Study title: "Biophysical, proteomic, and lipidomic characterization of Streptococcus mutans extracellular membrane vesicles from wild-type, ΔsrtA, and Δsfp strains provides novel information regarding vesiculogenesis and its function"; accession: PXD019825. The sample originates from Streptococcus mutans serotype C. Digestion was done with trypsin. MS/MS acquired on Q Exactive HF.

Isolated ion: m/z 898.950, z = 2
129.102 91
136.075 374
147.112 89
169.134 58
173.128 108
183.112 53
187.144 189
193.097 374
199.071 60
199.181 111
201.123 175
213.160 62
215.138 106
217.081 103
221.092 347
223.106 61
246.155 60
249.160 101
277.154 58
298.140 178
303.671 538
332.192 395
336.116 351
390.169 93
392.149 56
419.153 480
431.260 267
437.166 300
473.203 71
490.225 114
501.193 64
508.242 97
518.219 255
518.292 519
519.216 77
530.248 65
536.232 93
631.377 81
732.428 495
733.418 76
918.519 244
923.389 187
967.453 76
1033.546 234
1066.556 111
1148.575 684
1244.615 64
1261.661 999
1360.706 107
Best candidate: GYDTVLDDSVTLSVGQK
Match confidence: 99%
Alternative assignments: -
Mods: none
Explained intensity: 77%
Bond coverage: 13 of 16
Protein's organism: Streptococcus mutans
Order not shown by the fragments: G1-Y2, S9-V10, G15-Q16
Fragment assignments: y1-H2O (129.102); Y immonium (136.075); y1 (147.112); int. TV-CO (173.128); int. TV-H2O (183.112); int. TL-CO (187.144); a2 (193.097); int. DT-H2O (199.071); int. TV (201.123); int. VL (213.160); int. TL (215.138); int. DT (217.081); b2 (221.092); y3 (332.192); b3 (336.116); b4-H2O (419.153); y4 (431.260); b4 (437.166); a5 (508.242); b5-H2O (518.219); y5 (518.292); b5 (536.232); y6 (631.377); y7 (732.428); y9 (918.519); y10 (1033.546); y11 (1148.575); y12 (1261.661)